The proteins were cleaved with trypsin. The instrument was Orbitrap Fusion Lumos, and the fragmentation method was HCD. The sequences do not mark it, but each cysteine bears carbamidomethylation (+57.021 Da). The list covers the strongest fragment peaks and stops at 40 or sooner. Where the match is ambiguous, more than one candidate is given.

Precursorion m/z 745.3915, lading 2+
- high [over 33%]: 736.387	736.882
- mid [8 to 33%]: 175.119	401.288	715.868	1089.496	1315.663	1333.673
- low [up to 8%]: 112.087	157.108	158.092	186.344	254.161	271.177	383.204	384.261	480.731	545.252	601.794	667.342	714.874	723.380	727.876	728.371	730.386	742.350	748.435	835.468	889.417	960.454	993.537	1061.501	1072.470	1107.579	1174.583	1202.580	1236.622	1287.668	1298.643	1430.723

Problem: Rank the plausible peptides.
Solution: RPENGTSFAELLR [0.99]

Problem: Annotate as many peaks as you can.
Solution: Imm-R-NH3 = 112.087; y1-H2O = 157.108; y1-NH3 = 158.092; y1 = 175.119; b2 = 254.161; y2-NH3 = 271.177; b3 = 383.204; y3-NH3 = 384.261; y3 = 401.288; b9 2+ = 480.731; b10 2+ = 545.252; b11 2+ = 601.794; y12 2+ = 667.342; precursor-H2O 2+ = 736.387; precursor-NH3 2+ = 736.882; b7 = 742.350; y6 = 748.435; y7 = 835.468; b8 = 889.417; b9 = 960.454; y9 = 993.537; a10 = 1061.501; b10-NH3 = 1072.470; b10 = 1089.496; y10 = 1107.579; a11 = 1174.583; b11 = 1202.580; y11 = 1236.622; a12 = 1287.668; b12-NH3 = 1298.643; b12 = 1315.663; y12 = 1333.673

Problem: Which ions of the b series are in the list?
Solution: b2, b3, b7, b8, b9, b10, b11 and b12.

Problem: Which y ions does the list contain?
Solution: y1, y3, y6, y7, y9, y10, y11 and y12.

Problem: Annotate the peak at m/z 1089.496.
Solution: m/z 1089.496 is due to b10, that is, the first 10 residues (RPENGTSFAE), charge 1+.

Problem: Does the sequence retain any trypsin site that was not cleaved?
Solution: None.